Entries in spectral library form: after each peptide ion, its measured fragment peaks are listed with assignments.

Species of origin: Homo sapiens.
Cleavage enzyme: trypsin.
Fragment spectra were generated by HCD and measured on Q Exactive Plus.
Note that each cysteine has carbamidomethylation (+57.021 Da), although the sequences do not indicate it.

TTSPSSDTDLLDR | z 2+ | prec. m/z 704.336
185.09:1000 (b2-H2O);1118.53:810 (b11);1021.48:705 (y9);559.77:612 (y10^2);934.45:608 (y8);157.10:538
175.12:508 (y1);129.10:501;130.07:485;130.09:399;732.39:399 (y6);272.12:375 (b3-H2O)
516.31:352 (y4);1205.57:330 (y11);847.41:280 (y7);147.11:244;230.11:240;175.11:218 (a2)
594.28:206 (y11-H2O^2);203.10:201 (b2);254.11:165;631.34:144 (y5);227.10:144;472.28:134
170.06:129;136.08:122;400.17:120;246.18:118;185.16:116;262.14:116 (a3)
387.15:114 (PSSD internal);318.13:112;110.07:110;290.15:106 (y2);289.13:105;548.28:105
388.25:100;550.76:93 (y10-H2O^2);167.08:90;1003.47:89 (y9-H2O);258.14:88;287.09:86
120.08:85;403.24:84;102.06:83;226.12:78;1031.46:76;603.30:76
275.17:74;419.24:72;159.08:68;242.15:67;244.13:65;372.18:63
687.31:63;1100.52:60;213.09:59;112.08:57;141.07:55;566.77:54
240.13:52;855.42:51;159.09:50;672.85:50
Posterior probability: 0.99

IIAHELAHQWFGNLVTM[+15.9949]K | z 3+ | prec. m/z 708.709
187.14:1000;183.15:838;120.08:805 (imm(F));199.18:803 (a2);110.07:762 (imm(H));129.10:724 (y1-H2O)
850.91:707;956.49:441;187.11:439;175.12:401;343.18:392;101.07:374 (imm(Q))
147.11:364 (y1);714.37:356;538.29:348;136.08:342;211.14:340;215.10:326
227.18:306 (b2);974.56:279;800.39:270;395.20:259 (y3);955.98:254;215.14:252
1070.55:247;159.09:244 (imm(W));907.45:235;228.13:225;130.09:221 (y1-NH3);955.52:219
642.39:209;604.30:207;331.20:203 (y3-CH4SO);747.86:200;173.13:196;209.10:194
759.39:187 (b13^2);861.48:184 (y8-CH4SO);201.12:181;748.44:180 (b7);226.12:176;1207.60:173
1075.56:172;399.21:171;276.17:170;925.47:166 (y8);130.07:163;908.47:159
127.09:154;507.28:154 (b9^2);294.15:151 (y2);885.49:145 (b8);764.43:143;494.27:141 (y4)
778.42:135;338.14:135 (AHE internal);797.39:134;702.85:132;451.23:131 (IAHE internal);143.12:130
1047.55:130;233.17:130;842.41:123;801.41:123
Posterior probability: 0.99